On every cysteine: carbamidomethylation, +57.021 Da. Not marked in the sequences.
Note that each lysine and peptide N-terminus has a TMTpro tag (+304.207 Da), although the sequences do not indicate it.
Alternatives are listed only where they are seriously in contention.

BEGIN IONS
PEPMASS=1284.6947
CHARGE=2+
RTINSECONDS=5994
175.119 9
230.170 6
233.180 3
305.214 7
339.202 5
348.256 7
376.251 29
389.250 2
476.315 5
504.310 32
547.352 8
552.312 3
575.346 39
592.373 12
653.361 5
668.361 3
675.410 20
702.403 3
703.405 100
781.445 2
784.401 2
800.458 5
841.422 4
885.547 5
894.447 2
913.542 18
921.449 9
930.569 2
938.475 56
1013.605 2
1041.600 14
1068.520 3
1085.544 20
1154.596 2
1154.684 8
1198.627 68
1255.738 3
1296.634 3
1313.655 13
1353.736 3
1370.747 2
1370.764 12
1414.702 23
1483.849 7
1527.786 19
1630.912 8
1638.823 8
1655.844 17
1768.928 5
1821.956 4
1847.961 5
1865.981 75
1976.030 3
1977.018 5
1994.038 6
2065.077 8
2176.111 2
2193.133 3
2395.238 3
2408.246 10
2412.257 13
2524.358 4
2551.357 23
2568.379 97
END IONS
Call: AQAQPIQLTDLFPGMTYTLR
Probability correct: 99%
Formula: C110[13C]7H187N27[15N]2O33S; Error: +0.2 ppm; Cleavages seen: 18 of 19; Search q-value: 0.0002
Marked peaks: y1 (175.119) | cleaved tag (305.214) | internal QPI (339.202) | a1 (348.256) | b1 (376.251) | y3 (389.250) | a2 (476.315) | b2 (504.310) | a3 (547.352) | y4 (552.312) | b3 (575.346) | y5 (653.361) | internal PIQLTD (668.361) | a4 (675.410) | b4 (703.405) | y6 (784.401) | b5 (800.458) | y7 (841.422) | a6 (885.547) | b6 (913.542) | y8-NH3 (921.449) | y8 (938.475) | a7 (1013.605) | b7 (1041.600) | y9-NH3 (1068.520) | y9 (1085.544) | b8 (1154.684) | y10 (1198.627) | b9 (1255.738) | y11-NH3 (1296.634) | y11 (1313.655) | b10-NH3 (1353.736) | b10 (1370.764) | y12 (1414.702) | b11 (1483.849) | y13 (1527.786) | b12 (1630.912) | y14-NH3 (1638.823) | y14 (1655.844) | y15 (1768.928) | y16-H2O (1847.961) | y16 (1865.981) | y17-H2O (1976.030) | y17-NH3 (1977.018) | y17 (1994.038) | y18 (2065.077) | y19-NH3 (2176.111) | y19 (2193.133) | parent (2568.379)

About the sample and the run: The sample analysed here came from Rattus norvegicus. Sample details: material: hippocampus; time: young adult (8 weeks old at start); tmt mix: ethanol gavage and water gavage rats; fraction: 17. Protein digestion was performed with trypsin. The instrument in this experiment was Q Exactive HF.